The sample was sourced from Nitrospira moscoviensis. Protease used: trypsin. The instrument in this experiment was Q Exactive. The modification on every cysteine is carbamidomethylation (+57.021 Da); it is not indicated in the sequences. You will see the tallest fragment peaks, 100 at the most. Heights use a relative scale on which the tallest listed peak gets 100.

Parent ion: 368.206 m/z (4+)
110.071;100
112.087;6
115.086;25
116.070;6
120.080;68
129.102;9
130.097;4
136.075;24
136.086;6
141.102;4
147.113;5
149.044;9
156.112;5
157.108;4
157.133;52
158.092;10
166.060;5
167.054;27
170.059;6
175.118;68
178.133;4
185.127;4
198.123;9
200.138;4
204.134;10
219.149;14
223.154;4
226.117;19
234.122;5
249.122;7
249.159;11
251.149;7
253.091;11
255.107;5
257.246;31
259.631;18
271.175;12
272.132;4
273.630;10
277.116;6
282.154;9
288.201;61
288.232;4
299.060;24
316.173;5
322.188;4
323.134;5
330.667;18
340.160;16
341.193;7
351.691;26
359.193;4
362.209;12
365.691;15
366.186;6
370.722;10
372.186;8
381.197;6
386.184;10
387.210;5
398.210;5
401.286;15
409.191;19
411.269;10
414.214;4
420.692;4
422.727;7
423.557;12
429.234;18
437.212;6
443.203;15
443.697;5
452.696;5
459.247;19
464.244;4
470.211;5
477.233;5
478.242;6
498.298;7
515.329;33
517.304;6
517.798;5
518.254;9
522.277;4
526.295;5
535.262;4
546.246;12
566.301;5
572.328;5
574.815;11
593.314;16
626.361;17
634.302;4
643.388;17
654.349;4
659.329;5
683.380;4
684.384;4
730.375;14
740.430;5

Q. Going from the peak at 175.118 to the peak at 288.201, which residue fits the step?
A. The match is leucine or isoleucine (L/I): gap 113.083, residue mass 113.084.

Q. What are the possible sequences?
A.
1. ALHDRHPQNIIR, probability 0.99

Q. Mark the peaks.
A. H immonium 110.071; R-NH3 immonium 112.087; y1-H2O 157.108; a2 157.133; y1-NH3 158.092; y1 175.118; b2 185.127; internal PQ-CO 198.123; internal LH-CO 223.154; internal PQ 226.117; internal LH 251.149; internal HD 253.091; y2-NH3 271.175; internal DR 272.132; y2 288.201; b3 322.188; internal PQN 340.160; y6-NH3++ 362.209; b6++ 365.691; y6++ 370.722; y3 401.286; internal HDR 409.191; b7++ 414.214; y10+++ 429.234; b4 437.212; b8++ 478.242; y4-NH3 498.298; y4 515.329; y8++ 517.304; internal LHDR 522.277; b9++ 535.262; y9-NH3++ 566.301; y9++ 574.815; b5 593.314; y5-NH3 626.361; y5 643.388; b6 730.375; y6 740.430

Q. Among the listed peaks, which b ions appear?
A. b2, b3, b4, b5, b6, b7, b8 and b9.

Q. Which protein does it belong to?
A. DUF1015 domain-containing protein (NITMOv2_3738, A0A0K2GH05), residues 38 to 49.

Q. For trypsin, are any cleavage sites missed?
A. 1 (after R5).

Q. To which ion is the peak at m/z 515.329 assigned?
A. The m/z 515.329 peak is y4, meaning the last 4 residues (NIIR), charge 1+.